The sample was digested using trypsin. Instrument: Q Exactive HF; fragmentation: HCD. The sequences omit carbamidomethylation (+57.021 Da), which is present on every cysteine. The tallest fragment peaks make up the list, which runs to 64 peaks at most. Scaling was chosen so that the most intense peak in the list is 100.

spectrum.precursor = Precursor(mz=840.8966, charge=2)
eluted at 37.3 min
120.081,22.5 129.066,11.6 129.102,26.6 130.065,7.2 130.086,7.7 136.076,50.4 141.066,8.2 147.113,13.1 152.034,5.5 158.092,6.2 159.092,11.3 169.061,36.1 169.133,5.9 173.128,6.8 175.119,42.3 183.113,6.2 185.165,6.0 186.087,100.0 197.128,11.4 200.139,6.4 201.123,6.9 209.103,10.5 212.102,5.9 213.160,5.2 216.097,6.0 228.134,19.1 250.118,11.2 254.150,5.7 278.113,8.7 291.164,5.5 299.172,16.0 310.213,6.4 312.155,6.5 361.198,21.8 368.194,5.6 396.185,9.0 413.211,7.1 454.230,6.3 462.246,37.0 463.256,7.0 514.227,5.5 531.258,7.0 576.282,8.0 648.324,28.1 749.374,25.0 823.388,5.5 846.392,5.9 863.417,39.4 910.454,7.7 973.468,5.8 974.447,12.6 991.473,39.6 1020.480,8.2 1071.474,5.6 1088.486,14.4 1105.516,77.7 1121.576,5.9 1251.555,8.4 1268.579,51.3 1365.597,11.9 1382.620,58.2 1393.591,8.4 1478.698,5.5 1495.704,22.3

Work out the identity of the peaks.
175.119,y1
361.198,y2
462.246,y3
648.324,y4
749.374,y5
863.417,y6
991.473,y7
1105.516,y8
1268.579,y9
1382.620,y10
1495.704,y11
186.087,b2
299.172,b3
413.211,b4
576.282,b5
846.392,y6-17
973.468,y7-18
974.447,y7-17
1088.486,y8-17
1251.555,y9-17
1365.597,y10-17
169.061,b2-17
396.185,b4-17
158.092,a2
200.139,int. LN-28
216.097,int. NT
228.134,int. LN
250.118,int. NY-28
278.113,int. NY
136.076,Imm-Y
159.092,Imm-W

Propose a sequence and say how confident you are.
1. GQLNYNQNTWTWR (confidence 99%)

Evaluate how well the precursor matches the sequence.
Theory gives m/z 840.8975; the error is then -1.1 ppm.

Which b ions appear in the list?
b2, b3, b4 and b5.

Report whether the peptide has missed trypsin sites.
None.